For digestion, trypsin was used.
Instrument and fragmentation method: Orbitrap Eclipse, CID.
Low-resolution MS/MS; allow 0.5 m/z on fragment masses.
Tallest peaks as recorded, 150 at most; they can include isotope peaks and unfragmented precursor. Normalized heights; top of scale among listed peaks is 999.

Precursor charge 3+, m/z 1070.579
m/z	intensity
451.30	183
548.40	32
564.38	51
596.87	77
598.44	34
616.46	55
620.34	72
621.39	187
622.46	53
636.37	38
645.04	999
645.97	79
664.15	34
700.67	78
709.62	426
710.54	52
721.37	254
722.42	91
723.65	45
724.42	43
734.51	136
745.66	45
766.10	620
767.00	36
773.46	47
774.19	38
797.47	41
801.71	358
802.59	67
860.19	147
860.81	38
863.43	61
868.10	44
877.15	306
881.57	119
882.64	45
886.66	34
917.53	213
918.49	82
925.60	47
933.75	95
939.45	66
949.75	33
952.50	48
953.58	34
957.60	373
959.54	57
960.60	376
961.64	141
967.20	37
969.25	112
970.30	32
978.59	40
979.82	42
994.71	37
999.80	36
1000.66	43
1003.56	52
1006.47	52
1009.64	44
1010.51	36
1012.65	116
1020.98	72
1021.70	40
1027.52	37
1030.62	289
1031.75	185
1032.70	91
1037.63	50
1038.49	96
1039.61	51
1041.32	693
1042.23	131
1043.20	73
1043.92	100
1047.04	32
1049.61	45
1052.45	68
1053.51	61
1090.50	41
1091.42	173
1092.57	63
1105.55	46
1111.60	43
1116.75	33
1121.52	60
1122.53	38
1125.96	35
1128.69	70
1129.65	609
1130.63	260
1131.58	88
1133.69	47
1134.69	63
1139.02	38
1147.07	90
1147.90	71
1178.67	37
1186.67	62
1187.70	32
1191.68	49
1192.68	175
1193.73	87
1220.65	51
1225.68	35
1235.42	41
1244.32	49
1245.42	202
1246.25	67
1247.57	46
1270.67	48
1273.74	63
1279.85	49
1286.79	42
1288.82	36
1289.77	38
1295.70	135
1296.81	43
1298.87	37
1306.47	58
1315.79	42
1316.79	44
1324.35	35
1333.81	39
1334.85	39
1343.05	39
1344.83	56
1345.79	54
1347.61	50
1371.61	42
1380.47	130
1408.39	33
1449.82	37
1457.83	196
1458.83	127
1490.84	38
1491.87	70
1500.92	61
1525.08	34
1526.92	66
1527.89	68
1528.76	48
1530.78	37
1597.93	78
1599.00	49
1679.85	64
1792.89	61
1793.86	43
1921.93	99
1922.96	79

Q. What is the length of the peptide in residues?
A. 25 amino acid residues.

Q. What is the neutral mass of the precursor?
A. 3208.715 Da = 3 × (m/z − 1.00728).

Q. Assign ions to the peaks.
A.
| m/z | ion |
|---|---|
| 451.30 | y1 |
| 564.38 | y2 |
| 620.34 | b3 |
| 621.39 | y3 |
| 622.46 | y3 isotope |
| 645.04 | y9^2 |
| 709.62 | y10^2 |
| 721.37 | b4 |
| 722.42 | b4 isotope |
| 734.51 | y4 |
| 766.10 | y11^2 |
| 801.71 | y12^2 |
| 877.15 | y13^2 |
| 917.53 | b6 |
| 918.49 | b6 isotope |
| 933.75 | y14^2 |
| 960.60 | y6 |
| 969.25 | y15^2 |
| 1012.65 | y16^2 or b7-H2O |
| 1030.62 | b7 |
| 1031.75 | b7 isotope |
| 1041.32 | y17^2 |
| 1111.60 | b8-H2O |
| 1129.65 | b8 |
| 1130.63 | b8 isotope |
| 1147.07 | y19^2 |
| 1186.67 | b9 |
| 1245.42 | y21^2 |
| 1273.74 | b10 |
| 1288.82 | y9 |
| 1344.83 | b11 |
| 1345.79 | b11 isotope |
| 1380.47 | b24^2 |
| 1457.83 | b12 |
| 1458.83 | b12 isotope |
| 1679.85 | b14 |
| 1792.89 | b15 |
| 1793.86 | b15 isotope |
| 1921.93 | b16 |
| 1922.96 | b16 isotope |

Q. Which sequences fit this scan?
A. (+304.21)-GEETPVIVGSALC(+47.98)ALEGRDPELGLK(+304.21)
How sure: 0.90

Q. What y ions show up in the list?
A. y1, y2, y3, y4, y6, y9, y10, y11, y12, y13, y14, y15, y17, y19 and y21.

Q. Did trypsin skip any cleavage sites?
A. 1, after R18.